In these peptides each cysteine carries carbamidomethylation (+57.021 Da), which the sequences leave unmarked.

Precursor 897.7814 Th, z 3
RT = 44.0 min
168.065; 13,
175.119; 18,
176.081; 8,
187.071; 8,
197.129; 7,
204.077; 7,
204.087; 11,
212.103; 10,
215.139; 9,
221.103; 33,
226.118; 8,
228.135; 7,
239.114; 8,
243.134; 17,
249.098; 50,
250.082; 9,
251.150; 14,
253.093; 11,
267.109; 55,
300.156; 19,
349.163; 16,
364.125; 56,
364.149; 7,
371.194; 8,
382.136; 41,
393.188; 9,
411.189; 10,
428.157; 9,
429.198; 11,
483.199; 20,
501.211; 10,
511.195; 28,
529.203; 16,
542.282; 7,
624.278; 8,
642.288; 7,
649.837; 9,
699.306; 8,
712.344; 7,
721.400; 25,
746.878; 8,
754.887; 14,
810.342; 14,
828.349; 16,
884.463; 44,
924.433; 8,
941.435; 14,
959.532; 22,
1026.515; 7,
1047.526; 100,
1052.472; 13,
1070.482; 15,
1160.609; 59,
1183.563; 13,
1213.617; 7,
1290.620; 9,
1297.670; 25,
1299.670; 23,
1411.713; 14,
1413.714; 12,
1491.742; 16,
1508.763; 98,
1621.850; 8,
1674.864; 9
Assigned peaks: 175.119 is y(1)+; 721.400 is y(6)+; 884.463 is y(7)+; 1047.526 is y(8)+; 1160.609 is y(9)+; 1297.670 is y(10)+; 1411.713 is y(11)+; 1508.763 is y(12)+; 754.887 is y(12)++; 1621.850 is y(13)+; 267.109 is b(2)+; 382.136 is b(3)+; 529.203 is b(4)+; 642.288 is b(5)+; 699.306 is b(6)+; 828.349 is b(7)+; 941.435 is b(8)+; 1070.482 is b(9)+; 1183.563 is b(10)+; 1491.742 is y(12)-NH3+; 249.098 is b(2)-H2O+; 364.125 is b(3)-H2O+; 511.195 is b(4)-H2O+; 624.278 is b(5)-H2O+; 810.342 is b(7)-H2O+; 1052.472 is b(9)-H2O+; 239.114 is a(2)+; 501.211 is a(4)+; 187.071 is internal GE; 212.103 is internal PN; 215.139 is internal EL-CO; 243.134 is internal EL; 251.150 is internal HL; 253.093 is internal HD; 300.156 is internal LGE; 349.163 is internal PNH; 429.198 is internal GELE
Match: EHDFLGELEIPNHLYYGIQTFR, 0.99
Modified residues: none
Elemental formula: C125H179N31O36
Calculated monoisotopic mass: 2690.3129 Da
Bonds covered: 16 of 21
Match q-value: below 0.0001
Species: Flavobacterium johnsoniae

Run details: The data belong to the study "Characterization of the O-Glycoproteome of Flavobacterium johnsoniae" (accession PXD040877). The material is from Flavobacterium johnsoniae UW101. Conditions of this sample: strain: UW101; extract: SDS-PAGE gel bands, trypsin digest. Digestion protease: trypsin. The peptides were measured on Orbitrap Fusion Lumos.